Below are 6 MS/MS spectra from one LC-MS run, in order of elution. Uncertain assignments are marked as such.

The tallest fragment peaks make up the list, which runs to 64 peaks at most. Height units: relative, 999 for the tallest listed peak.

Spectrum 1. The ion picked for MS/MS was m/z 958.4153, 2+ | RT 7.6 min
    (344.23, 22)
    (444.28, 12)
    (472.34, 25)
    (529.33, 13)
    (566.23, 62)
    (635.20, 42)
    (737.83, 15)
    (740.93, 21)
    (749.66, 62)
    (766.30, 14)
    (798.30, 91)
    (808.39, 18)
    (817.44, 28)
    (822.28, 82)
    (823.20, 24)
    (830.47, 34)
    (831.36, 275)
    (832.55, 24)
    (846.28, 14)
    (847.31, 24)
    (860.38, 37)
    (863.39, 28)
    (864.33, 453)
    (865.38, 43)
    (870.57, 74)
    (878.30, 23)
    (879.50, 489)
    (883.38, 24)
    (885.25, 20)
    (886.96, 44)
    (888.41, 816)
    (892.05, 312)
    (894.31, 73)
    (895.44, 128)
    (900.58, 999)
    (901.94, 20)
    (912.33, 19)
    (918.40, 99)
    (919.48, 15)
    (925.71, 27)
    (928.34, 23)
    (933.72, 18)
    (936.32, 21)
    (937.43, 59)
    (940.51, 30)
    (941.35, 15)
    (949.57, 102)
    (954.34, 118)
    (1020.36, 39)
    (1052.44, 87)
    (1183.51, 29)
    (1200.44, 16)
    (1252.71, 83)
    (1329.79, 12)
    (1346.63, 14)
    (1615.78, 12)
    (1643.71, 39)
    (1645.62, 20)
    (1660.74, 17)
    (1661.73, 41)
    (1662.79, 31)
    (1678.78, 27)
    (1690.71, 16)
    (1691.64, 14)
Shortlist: {"[TMT6plex]-NQGGYDRYS[Phospho]GGNYR": "99%"}
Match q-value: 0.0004
Measured neutral mass: 1914.816 Da
Interpreted peaks:
    (344.23, 22) <b1>
    (444.28, 12) <a2>
    (472.34, 25) <b2>
    (529.33, 13) <unknown>
    (566.23, 62) <y5>
    (635.20, 42) <y6-H3PO4>
    (737.83, 15) <unknown>
    (740.93, 21) <b12-H3PO4²⁺>
    (749.66, 62) <unknown>
    (766.30, 14) <unknown>
    (798.30, 91) <y7-H3PO4>
    (808.39, 18) <unknown>
    (817.44, 28) <unknown>
    (822.28, 82) <b13-H3PO4²⁺>
    (823.20, 24) <unknown>
    (830.47, 34) <unknown>
    (831.36, 275) <unknown>
    (832.55, 24) <unknown>
    (846.28, 14) <unknown>
    (847.31, 24) <b6-NH3>
    (860.38, 37) <unknown>
    (863.39, 28) <unknown>
    (864.33, 453) <b6>
    (865.38, 43) <b6 isotope>
    (870.57, 74) <unknown>
    (878.30, 23) <y7-H2O>
    (879.50, 489) <unknown>
    (883.38, 24) <unknown>
    (885.25, 20) <unknown>
    (886.96, 44) <unknown>
    (888.41, 816) <unknown>
    (892.05, 312) <unknown>
    (894.31, 73) <unknown>
    (895.44, 128) <unknown>
    (900.58, 999) <unknown>
    (901.94, 20) <unknown>
    (912.33, 19) <unknown>
    (918.40, 99) <unknown>
    (919.48, 15) <unknown>
    (925.71, 27) <unknown>
    (928.34, 23) <unknown>
    (933.72, 18) <unknown>
    (936.32, 21) <unknown>
    (937.43, 59) <unknown>
    (940.51, 30) <unknown>
    (941.35, 15) <unknown>
    (949.57, 102) <precursor-H2O²⁺>
    (954.34, 118) <y8-H3PO4>
    (1020.36, 39) <b7>
    (1052.44, 87) <y8>
    (1183.51, 29) <b8>
    (1200.44, 16) <unknown>
    (1252.71, 83) <b9-H3PO4>
    (1329.79, 12) <unknown>
    (1346.63, 14) <y12-H3PO4>
    (1615.78, 12) <unknown>
    (1643.71, 39) <b13-H3PO4>
    (1645.62, 20) <unknown>
    (1660.74, 17) <unknown>
    (1661.73, 41) <unknown>
    (1662.79, 31) <unknown>
    (1678.78, 27) <unknown>
    (1690.71, 16) <unknown>
    (1691.64, 14) <unknown>

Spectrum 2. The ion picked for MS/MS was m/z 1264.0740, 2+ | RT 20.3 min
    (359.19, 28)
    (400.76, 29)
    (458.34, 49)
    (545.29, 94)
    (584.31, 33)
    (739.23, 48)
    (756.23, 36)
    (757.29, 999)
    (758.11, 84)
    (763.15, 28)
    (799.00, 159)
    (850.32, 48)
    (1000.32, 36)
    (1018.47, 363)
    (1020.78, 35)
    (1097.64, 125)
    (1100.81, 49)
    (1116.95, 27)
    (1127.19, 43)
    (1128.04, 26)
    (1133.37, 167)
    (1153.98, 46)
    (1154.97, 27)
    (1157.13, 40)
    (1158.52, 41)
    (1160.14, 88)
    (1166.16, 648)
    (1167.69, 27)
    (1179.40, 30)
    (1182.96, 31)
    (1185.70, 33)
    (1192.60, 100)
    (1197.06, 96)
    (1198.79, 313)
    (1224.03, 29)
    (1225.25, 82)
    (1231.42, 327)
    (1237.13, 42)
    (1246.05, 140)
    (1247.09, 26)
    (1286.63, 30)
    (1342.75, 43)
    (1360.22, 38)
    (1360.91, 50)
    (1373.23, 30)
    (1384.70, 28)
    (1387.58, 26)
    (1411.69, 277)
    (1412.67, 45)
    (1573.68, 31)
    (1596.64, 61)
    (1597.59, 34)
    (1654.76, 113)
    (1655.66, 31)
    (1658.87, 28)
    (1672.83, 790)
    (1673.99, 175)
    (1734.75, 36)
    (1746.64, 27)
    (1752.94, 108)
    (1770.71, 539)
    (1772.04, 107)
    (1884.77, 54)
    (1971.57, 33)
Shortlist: {"[TMT6plex]-EVSPDPSTTGAAS[Phospho]PASSSAGGSAAR": "85%", "[TMT6plex]-EVSPDPSTTGAASPASSS[Phospho]AGGSAAR": "5%"}
These differ only in where the modification sits.
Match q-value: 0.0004
Measured neutral mass: 2526.133 Da
Interpreted peaks (top candidate):
    (359.19, 28) <b1>
    (400.76, 29) <unknown>
    (458.34, 49) <b2>
    (545.29, 94) <b3>
    (584.31, 33) <y13-H2O²⁺>
    (739.23, 48) <b5-H2O>
    (756.23, 36) <unknown>
    (757.29, 999) <b5>
    (758.11, 84) <b5 isotope>
    (763.15, 28) <unknown>
    (799.00, 159) <unknown>
    (850.32, 48) <y10>
    (1000.32, 36) <unknown>
    (1018.47, 363) <y12>
    (1020.78, 35) <unknown>
    (1097.64, 125) <unknown>
    (1100.81, 49) <unknown>
    (1116.95, 27) <unknown>
    (1127.19, 43) <unknown>
    (1128.04, 26) <unknown>
    (1133.37, 167) <unknown>
    (1153.98, 46) <unknown>
    (1154.97, 27) <unknown>
    (1157.13, 40) <unknown>
    (1158.52, 41) <y14-H3PO4>
    (1160.14, 88) <unknown>
    (1166.16, 648) <unknown>
    (1167.69, 27) <unknown>
    (1179.40, 30) <unknown>
    (1182.96, 31) <unknown>
    (1185.70, 33) <unknown>
    (1192.60, 100) <unknown>
    (1197.06, 96) <unknown>
    (1198.79, 313) <unknown>
    (1224.03, 29) <unknown>
    (1225.25, 82) <unknown>
    (1231.42, 327) <unknown>
    (1237.13, 42) <unknown>
    (1246.05, 140) <unknown>
    (1247.09, 26) <unknown>
    (1286.63, 30) <y16-H3PO4>
    (1342.75, 43) <b12>
    (1360.22, 38) <unknown>
    (1360.91, 50) <unknown>
    (1373.23, 30) <unknown>
    (1384.70, 28) <y16>
    (1387.58, 26) <y17-H3PO4>
    (1411.69, 277) <b13-H3PO4>
    (1412.67, 45) <b13-H3PO4 isotope>
    (1573.68, 31) <unknown>
    (1596.64, 61) <unknown>
    (1597.59, 34) <unknown>
    (1654.76, 113) <unknown>
    (1655.66, 31) <unknown>
    (1658.87, 28) <unknown>
    (1672.83, 790) <y20-H3PO4>
    (1673.99, 175) <y20-H3PO4 isotope>
    (1734.75, 36) <unknown>
    (1746.64, 27) <b16-H2O>
    (1752.94, 108) <unknown>
    (1770.71, 539) <y20>
    (1772.04, 107) <unknown>
    (1884.77, 54) <y22-H3PO4>
    (1971.57, 33) <unknown>

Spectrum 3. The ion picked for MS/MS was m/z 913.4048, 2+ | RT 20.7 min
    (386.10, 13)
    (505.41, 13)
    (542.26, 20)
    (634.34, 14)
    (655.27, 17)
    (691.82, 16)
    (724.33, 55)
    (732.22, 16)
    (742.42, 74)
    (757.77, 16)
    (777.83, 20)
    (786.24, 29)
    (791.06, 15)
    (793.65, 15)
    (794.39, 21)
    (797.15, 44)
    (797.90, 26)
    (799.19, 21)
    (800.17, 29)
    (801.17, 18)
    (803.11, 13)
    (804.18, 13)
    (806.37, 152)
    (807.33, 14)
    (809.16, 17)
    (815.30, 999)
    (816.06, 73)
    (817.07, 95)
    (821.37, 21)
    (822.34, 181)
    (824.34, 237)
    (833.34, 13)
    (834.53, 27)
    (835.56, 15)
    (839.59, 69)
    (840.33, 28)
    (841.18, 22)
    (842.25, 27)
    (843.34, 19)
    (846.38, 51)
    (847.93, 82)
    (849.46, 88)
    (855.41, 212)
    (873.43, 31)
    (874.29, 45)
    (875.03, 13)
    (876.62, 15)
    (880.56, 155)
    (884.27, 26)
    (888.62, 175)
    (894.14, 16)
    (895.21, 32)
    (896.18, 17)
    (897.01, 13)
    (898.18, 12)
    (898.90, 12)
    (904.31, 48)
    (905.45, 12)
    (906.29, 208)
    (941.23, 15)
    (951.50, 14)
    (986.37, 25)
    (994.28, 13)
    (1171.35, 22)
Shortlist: {"[TMT6plex]-RSS[Phospho]LSPPS[Phospho]SAYER": "20%", "[TMT6plex]-RS[Phospho]SLSPPS[Phospho]SAYER": "20%", "[TMT6plex]-RSS[Phospho]LSPPSS[Phospho]AYER": "20%", "[TMT6plex]-RS[Phospho]SLSPPSS[Phospho]AYER": "20%"}
These differ only in where the modification sits.
Measured neutral mass: 1824.795 Da
Interpreted peaks (top candidate):
    (386.10, 13) <unknown>
    (505.41, 13) <unknown>
    (542.26, 20) <b3-H3PO4>
    (634.34, 14) <unknown>
    (655.27, 17) <unknown>
    (691.82, 16) <unknown>
    (724.33, 55) <unknown>
    (732.22, 16) <unknown>
    (742.42, 74) <b5-H3PO4>
    (757.77, 16) <unknown>
    (777.83, 20) <unknown>
    (786.24, 29) <unknown>
    (791.06, 15) <unknown>
    (793.65, 15) <unknown>
    (794.39, 21) <unknown>
    (797.15, 44) <unknown>
    (797.90, 26) <unknown>
    (799.19, 21) <unknown>
    (800.17, 29) <unknown>
    (801.17, 18) <unknown>
    (803.11, 13) <unknown>
    (804.18, 13) <unknown>
    (806.37, 152) <unknown>
    (807.33, 14) <unknown>
    (809.16, 17) <unknown>
    (815.30, 999) <unknown>
    (816.06, 73) <unknown>
    (817.07, 95) <unknown>
    (821.37, 21) <unknown>
    (822.34, 181) <b5-H2O>
    (824.34, 237) <unknown>
    (833.34, 13) <unknown>
    (834.53, 27) <unknown>
    (835.56, 15) <unknown>
    (839.59, 69) <b6-H3PO4>
    (840.33, 28) <b5>
    (841.18, 22) <unknown>
    (842.25, 27) <unknown>
    (843.34, 19) <unknown>
    (846.38, 51) <unknown>
    (847.93, 82) <unknown>
    (849.46, 88) <unknown>
    (855.41, 212) <unknown>
    (873.43, 31) <unknown>
    (874.29, 45) <unknown>
    (875.03, 13) <unknown>
    (876.62, 15) <unknown>
    (880.56, 155) <unknown>
    (884.27, 26) <unknown>
    (888.62, 175) <y8-H3PO4>
    (894.14, 16) <unknown>
    (895.21, 32) <unknown>
    (896.18, 17) <unknown>
    (897.01, 13) <unknown>
    (898.18, 12) <unknown>
    (898.90, 12) <unknown>
    (904.31, 48) <unknown>
    (905.45, 12) <unknown>
    (906.29, 208) <unknown>
    (941.23, 15) <unknown>
    (951.50, 14) <unknown>
    (986.37, 25) <y8>
    (994.28, 13) <unknown>
    (1171.35, 22) <unknown>

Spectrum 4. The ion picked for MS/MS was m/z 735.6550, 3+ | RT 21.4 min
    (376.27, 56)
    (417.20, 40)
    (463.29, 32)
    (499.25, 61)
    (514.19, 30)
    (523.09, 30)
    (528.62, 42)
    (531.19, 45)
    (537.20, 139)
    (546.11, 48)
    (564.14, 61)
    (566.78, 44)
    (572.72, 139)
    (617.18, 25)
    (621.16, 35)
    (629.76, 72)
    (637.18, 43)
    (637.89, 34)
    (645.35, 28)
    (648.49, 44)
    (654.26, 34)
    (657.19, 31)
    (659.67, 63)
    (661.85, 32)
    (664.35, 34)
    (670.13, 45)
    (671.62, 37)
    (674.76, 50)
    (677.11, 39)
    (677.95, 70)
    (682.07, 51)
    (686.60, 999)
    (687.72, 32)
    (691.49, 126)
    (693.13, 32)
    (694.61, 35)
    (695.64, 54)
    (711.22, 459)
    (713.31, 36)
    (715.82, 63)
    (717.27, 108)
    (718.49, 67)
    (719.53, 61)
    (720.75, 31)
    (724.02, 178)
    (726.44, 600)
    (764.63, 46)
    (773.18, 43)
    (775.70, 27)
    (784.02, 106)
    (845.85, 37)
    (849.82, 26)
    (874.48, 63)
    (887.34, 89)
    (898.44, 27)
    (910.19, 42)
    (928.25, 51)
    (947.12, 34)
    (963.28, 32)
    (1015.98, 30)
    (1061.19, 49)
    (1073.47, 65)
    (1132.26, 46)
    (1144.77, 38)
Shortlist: {"[TMT6plex]-QASEQNWANYS[Phospho]AEQNR": "98%"}
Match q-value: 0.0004
Measured neutral mass: 2203.943 Da
Interpreted peaks:
    (376.27, 56) <unknown>
    (417.20, 40) <y3>
    (463.29, 32) <unknown>
    (499.25, 61) <unknown>
    (514.19, 30) <unknown>
    (523.09, 30) <unknown>
    (528.62, 42) <unknown>
    (531.19, 45) <y8²⁺>
    (537.20, 139) <b7²⁺>
    (546.11, 48) <y4>
    (564.14, 61) <unknown>
    (566.78, 44) <y9²⁺>
    (572.72, 139) <b8²⁺>
    (617.18, 25) <y5>
    (621.16, 35) <unknown>
    (629.76, 72) <unknown>
    (637.18, 43) <unknown>
    (637.89, 34) <unknown>
    (645.35, 28) <b4>
    (648.49, 44) <unknown>
    (654.26, 34) <unknown>
    (657.19, 31) <unknown>
    (659.67, 63) <unknown>
    (661.85, 32) <unknown>
    (664.35, 34) <unknown>
    (670.13, 45) <unknown>
    (671.62, 37) <unknown>
    (674.76, 50) <unknown>
    (677.11, 39) <unknown>
    (677.95, 70) <unknown>
    (682.07, 51) <unknown>
    (686.60, 999) <unknown>
    (687.72, 32) <unknown>
    (691.49, 126) <unknown>
    (693.13, 32) <unknown>
    (694.61, 35) <unknown>
    (695.64, 54) <unknown>
    (711.22, 459) <b10²⁺>
    (713.31, 36) <unknown>
    (715.82, 63) <unknown>
    (717.27, 108) <y11²⁺>
    (718.49, 67) <unknown>
    (719.53, 61) <unknown>
    (720.75, 31) <unknown>
    (724.02, 178) <unknown>
    (726.44, 600) <unknown>
    (764.63, 46) <unknown>
    (773.18, 43) <b5>
    (775.70, 27) <unknown>
    (784.02, 106) <y6>
    (845.85, 37) <unknown>
    (849.82, 26) <unknown>
    (874.48, 63) <unknown>
    (887.34, 89) <b6>
    (898.44, 27) <unknown>
    (910.19, 42) <unknown>
    (928.25, 51) <unknown>
    (947.12, 34) <unknown>
    (963.28, 32) <unknown>
    (1015.98, 30) <unknown>
    (1061.19, 49) <y8>
    (1073.47, 65) <b7>
    (1132.26, 46) <y9>
    (1144.77, 38) <unknown>

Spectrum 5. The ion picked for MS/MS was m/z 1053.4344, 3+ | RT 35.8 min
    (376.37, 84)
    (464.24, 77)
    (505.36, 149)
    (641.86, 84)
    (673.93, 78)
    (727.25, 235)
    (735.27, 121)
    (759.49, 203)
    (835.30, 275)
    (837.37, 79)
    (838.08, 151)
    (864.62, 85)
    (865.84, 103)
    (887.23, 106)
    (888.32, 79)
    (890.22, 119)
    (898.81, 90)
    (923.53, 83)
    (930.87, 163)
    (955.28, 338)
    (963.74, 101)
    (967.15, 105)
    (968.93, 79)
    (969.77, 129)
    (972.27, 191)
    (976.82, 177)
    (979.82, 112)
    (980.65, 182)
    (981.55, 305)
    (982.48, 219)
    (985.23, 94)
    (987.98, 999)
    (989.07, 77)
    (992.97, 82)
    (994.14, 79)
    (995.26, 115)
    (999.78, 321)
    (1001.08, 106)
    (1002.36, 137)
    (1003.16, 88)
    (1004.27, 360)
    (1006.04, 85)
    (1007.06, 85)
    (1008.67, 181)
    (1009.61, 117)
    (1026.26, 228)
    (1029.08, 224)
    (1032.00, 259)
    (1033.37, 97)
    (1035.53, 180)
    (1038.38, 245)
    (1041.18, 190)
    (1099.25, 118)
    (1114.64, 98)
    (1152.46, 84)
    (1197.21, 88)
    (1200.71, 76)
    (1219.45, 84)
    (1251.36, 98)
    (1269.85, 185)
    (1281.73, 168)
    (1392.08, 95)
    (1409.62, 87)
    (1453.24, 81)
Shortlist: {"[TMT6plex]-QQHVISTEEGDM[Oxidation]METNS[Phospho]T[Phospho]DDEK[TMT6plex]": "55%", "[TMT6plex]-QQHVISTEEGDMM[Oxidation]ETNS[Phospho]T[Phospho]DDEK[TMT6plex]": "40%"}
These differ only in where the modification sits.
Measured neutral mass: 3157.281 Da
Interpreted peaks (top candidate):
    (376.37, 84) <y1>
    (464.24, 77) <unknown>
    (505.36, 149) <y2>
    (641.86, 84) <unknown>
    (673.93, 78) <unknown>
    (727.25, 235) <b11²⁺>
    (735.27, 121) <y4>
    (759.49, 203) <unknown>
    (835.30, 275) <unknown>
    (837.37, 79) <unknown>
    (838.08, 151) <unknown>
    (864.62, 85) <unknown>
    (865.84, 103) <unknown>
    (887.23, 106) <unknown>
    (888.32, 79) <unknown>
    (890.22, 119) <unknown>
    (898.81, 90) <unknown>
    (923.53, 83) <unknown>
    (930.87, 163) <unknown>
    (955.28, 338) <y14-H3PO4²⁺>
    (963.74, 101) <unknown>
    (967.15, 105) <unknown>
    (968.93, 79) <unknown>
    (969.77, 129) <unknown>
    (972.27, 191) <unknown>
    (976.82, 177) <unknown>
    (979.82, 112) <unknown>
    (980.65, 182) <unknown>
    (981.55, 305) <b15²⁺>
    (982.48, 219) <unknown>
    (985.23, 94) <unknown>
    (987.98, 999) <unknown>
    (989.07, 77) <unknown>
    (992.97, 82) <unknown>
    (994.14, 79) <unknown>
    (995.26, 115) <unknown>
    (999.78, 321) <unknown>
    (1001.08, 106) <unknown>
    (1002.36, 137) <unknown>
    (1003.16, 88) <unknown>
    (1004.27, 360) <y14²⁺>
    (1006.04, 85) <unknown>
    (1007.06, 85) <unknown>
    (1008.67, 181) <unknown>
    (1009.61, 117) <unknown>
    (1026.26, 228) <unknown>
    (1029.08, 224) <unknown>
    (1032.00, 259) <unknown>
    (1033.37, 97) <unknown>
    (1035.53, 180) <unknown>
    (1038.38, 245) <b16²⁺>
    (1041.18, 190) <unknown>
    (1099.25, 118) <unknown>
    (1114.64, 98) <unknown>
    (1152.46, 84) <b8>
    (1197.21, 88) <unknown>
    (1200.71, 76) <y8-H3PO4>
    (1219.45, 84) <y18²⁺ or y19-H3PO4²⁺>
    (1251.36, 98) <unknown>
    (1269.85, 185) <unknown>
    (1281.73, 168) <b9>
    (1392.08, 95) <b21²⁺ or y21-H2O²⁺>
    (1409.62, 87) <y9-H2O>
    (1453.24, 81) <unknown>

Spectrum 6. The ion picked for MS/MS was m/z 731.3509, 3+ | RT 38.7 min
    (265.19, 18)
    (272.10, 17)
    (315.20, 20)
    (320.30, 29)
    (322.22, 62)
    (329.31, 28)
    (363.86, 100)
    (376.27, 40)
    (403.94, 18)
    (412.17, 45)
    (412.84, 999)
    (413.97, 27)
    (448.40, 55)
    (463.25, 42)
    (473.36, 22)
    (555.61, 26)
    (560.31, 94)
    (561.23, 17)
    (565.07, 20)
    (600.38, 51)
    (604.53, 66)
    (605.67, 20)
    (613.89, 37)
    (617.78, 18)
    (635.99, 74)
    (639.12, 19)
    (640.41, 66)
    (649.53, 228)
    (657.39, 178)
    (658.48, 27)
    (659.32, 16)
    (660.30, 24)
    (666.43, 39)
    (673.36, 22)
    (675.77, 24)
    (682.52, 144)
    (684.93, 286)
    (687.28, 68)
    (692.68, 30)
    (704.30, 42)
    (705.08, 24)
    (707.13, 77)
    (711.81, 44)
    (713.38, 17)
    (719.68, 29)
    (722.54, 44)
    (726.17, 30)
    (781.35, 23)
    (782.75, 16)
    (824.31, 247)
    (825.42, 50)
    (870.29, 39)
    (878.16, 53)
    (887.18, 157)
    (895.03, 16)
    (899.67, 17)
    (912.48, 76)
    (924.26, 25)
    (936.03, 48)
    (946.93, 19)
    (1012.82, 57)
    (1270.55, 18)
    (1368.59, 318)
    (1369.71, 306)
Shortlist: {"[TMT6plex]-APS[Phospho]PPPPGSEAAPS[Phospho]PSK[TMT6plex]": "70%", "[TMT6plex]-APSPPPPGS[Phospho]EAAPS[Phospho]PSK[TMT6plex]": "20%"}
These differ only in where the modification sits.
Measured neutral mass: 2191.031 Da
Interpreted peaks (top candidate):
    (265.19, 18) <unknown>
    (272.10, 17) <unknown>
    (315.20, 20) <unknown>
    (320.30, 29) <unknown>
    (322.22, 62) <unknown>
    (329.31, 28) <unknown>
    (363.86, 100) <y5-H3PO4²⁺>
    (376.27, 40) <y1>
    (403.94, 18) <unknown>
    (412.17, 45) <unknown>
    (412.84, 999) <y5²⁺>
    (413.97, 27) <unknown>
    (448.40, 55) <y6²⁺>
    (463.25, 42) <y2>
    (473.36, 22) <unknown>
    (555.61, 26) <unknown>
    (560.31, 94) <y3>
    (561.23, 17) <y3 isotope>
    (565.07, 20) <unknown>
    (600.38, 51) <b11-H3PO4²⁺>
    (604.53, 66) <unknown>
    (605.67, 20) <unknown>
    (613.89, 37) <b10²⁺>
    (617.78, 18) <unknown>
    (635.99, 74) <b12-H3PO4²⁺>
    (639.12, 19) <unknown>
    (640.41, 66) <b11-H2O²⁺>
    (649.53, 228) <b11²⁺>
    (657.39, 178) <unknown>
    (658.48, 27) <unknown>
    (659.32, 16) <unknown>
    (660.30, 24) <unknown>
    (666.43, 39) <unknown>
    (673.36, 22) <unknown>
    (675.77, 24) <b12-H2O²⁺>
    (682.52, 144) <unknown>
    (684.93, 286) <b12²⁺>
    (687.28, 68) <unknown>
    (692.68, 30) <unknown>
    (704.30, 42) <unknown>
    (705.08, 24) <unknown>
    (707.13, 77) <unknown>
    (711.81, 44) <unknown>
    (713.38, 17) <unknown>
    (719.68, 29) <unknown>
    (722.54, 44) <unknown>
    (726.17, 30) <unknown>
    (781.35, 23) <unknown>
    (782.75, 16) <unknown>
    (824.31, 247) <y5>
    (825.42, 50) <y5 isotope>
    (870.29, 39) <unknown>
    (878.16, 53) <unknown>
    (887.18, 157) <unknown>
    (895.03, 16) <unknown>
    (899.67, 17) <unknown>
    (912.48, 76) <b8-H3PO4>
    (924.26, 25) <unknown>
    (936.03, 48) <unknown>
    (946.93, 19) <unknown>
    (1012.82, 57) <unknown>
    (1270.55, 18) <b12-H3PO4>
    (1368.59, 318) <b12>
    (1369.71, 306) <b12 isotope>

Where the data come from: Biological source: Homo sapiens. The study examines how short (3 h) amino acid withdrawal remodels the phosphoproteome of cytosolic and nuclear fractions of HEK293T cells. Fractionated samples from fed and starved cells were combined by TMT labelling, enriched for phosphopeptides and split into high-pH fractions. Sample details: strain: HEK293T; material: cells; extract: phosphopeptide enrichment (Fe-NTA); fraction: 3. Protease for the digest: trypsin. The instrument in this experiment was Orbitrap Fusion Lumos; ions were fragmented by CID. Low-resolution MS/MS; allow 0.5 m/z on fragment masses.